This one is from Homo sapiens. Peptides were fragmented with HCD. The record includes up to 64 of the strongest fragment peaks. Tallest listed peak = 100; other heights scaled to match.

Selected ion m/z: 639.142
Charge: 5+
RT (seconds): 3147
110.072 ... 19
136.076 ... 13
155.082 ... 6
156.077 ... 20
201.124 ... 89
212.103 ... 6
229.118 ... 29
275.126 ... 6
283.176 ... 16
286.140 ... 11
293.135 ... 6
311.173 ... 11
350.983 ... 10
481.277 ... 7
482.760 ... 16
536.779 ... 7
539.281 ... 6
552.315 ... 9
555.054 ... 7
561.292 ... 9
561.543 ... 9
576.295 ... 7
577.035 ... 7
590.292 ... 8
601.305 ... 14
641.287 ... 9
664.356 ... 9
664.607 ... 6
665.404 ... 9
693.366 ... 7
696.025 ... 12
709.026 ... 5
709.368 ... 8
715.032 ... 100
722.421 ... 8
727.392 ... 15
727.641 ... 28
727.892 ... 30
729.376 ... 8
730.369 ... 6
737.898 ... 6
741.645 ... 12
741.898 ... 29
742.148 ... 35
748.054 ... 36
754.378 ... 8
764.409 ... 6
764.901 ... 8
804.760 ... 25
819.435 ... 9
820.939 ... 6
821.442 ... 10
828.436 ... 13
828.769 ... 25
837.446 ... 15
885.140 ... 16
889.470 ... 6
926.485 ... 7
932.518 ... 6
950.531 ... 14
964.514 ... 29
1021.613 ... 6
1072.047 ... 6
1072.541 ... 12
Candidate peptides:
  DLGPGVGLAGLVGGGGHHLAAGLGGHPLLGGPHHH (prob. 99%)
Modified residues: none
Chemical formula: C142H219N47O38
Calculated mass: 3190.6649 Da
Intensity explained: 63%
Marked peaks: 156.077 y1 | 293.135 y2 | 641.287 y6 | 754.378 y7 | 964.514 y9 | 482.760 y9^2 | 693.366 y14^2 | 764.409 y16^2 | 820.939 y17^2 | 889.470 y18^2 | 696.025 y22^3 | 1072.047 y23^2 | 715.032 y23^3 | 748.054 y24^3 | 804.760 y26^3 | 828.436 y27^3 | 885.140 y29^3 | 229.118 b2 | 286.140 b3 | 539.281 b6 | 837.446 b10 | 950.531 b11 | 275.126 y2-18 | 819.435 b10-18 | 932.518 b11-18 | 201.124 a2 | 155.082 internal-GP | 212.103 internal-GPG | 311.173 internal-GPGV | 110.072 immonium H | 821.442 y17^2 isotope | 828.769 y27^3 isotope | 1072.541 y23^2 isotope